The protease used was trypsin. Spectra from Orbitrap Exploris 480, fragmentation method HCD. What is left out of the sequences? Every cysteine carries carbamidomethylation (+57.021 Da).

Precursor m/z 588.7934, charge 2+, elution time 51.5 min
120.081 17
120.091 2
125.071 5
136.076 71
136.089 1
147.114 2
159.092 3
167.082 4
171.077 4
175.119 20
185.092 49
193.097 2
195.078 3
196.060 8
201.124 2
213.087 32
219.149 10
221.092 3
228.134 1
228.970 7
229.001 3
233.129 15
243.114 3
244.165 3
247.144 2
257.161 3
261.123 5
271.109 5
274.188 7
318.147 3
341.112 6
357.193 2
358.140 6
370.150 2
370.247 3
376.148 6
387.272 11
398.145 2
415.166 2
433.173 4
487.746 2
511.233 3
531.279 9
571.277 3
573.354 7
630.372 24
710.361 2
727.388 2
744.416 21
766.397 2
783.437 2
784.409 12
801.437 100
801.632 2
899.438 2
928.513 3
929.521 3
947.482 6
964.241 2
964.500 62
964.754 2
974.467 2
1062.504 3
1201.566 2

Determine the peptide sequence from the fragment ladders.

The 2+ precursor at m/z 588.7934 corresponds to a neutral mass of 1175.572 Da.

y series, C-terminal residue first, counted from water plus a proton (19.018):
y1 175.119: +156.101 = R
y2 274.188: +99.069 = V
y3 387.272: +113.084 = L/I
y4 573.354: +186.082 = W
y5 630.372: +57.018 = G
y6 744.416: +114.044 = N
y7 801.437: +57.021 = G
y8 964.500: +163.063 = Y
Gap from the last y ion to MH+: 212.08 = a gap (could be D + P, in either order)

Reading the b ions from the N-terminus, with a proton (1.007) as the start:
b2 213.087: +212.080 = a gap (could be D + P, in either order)
b3 376.148: +163.061 = Y
b4 433.173: +57.025 = G

From these steps alone: {212.080}YGNGWLVR. Leu and Ile weigh the same, so both are written L.

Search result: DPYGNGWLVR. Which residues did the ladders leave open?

DP accounts for the 212.080 gap (calc. 212.080).
Its calculated mass is 1175.572 Da, and the precursor gives 1175.572.

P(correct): 99%
Identified fragments: [(801.437, "y7"), (136.076, "Y immonium"), (964.500, "y8"), (185.092, "a2"), (213.087, "b2"), (630.372, "y5"), (744.416, "y6"), (175.119, "y1"), (233.129, "int. PY-CO"), (784.409, "y7-NH3"), (387.272, "y3"), (531.279, "y9 2+"), (274.188, "y2"), (573.354, "y4"), (376.148, "b3"), (947.482, "y8-NH3"), (358.140, "b3-H2O"), (261.123, "int. PY"), (433.173, "b4"), (195.078, "b2-H2O"), (370.247, "y3-NH3"), (257.161, "y2-NH3"), (159.092, "W immonium"), (221.092, "int. YG"), (318.147, "int. PYG"), (727.388, "y6-NH3"), (415.166, "b4-H2O"), (357.193, "int. GWL"), (193.097, "int. YG-CO")]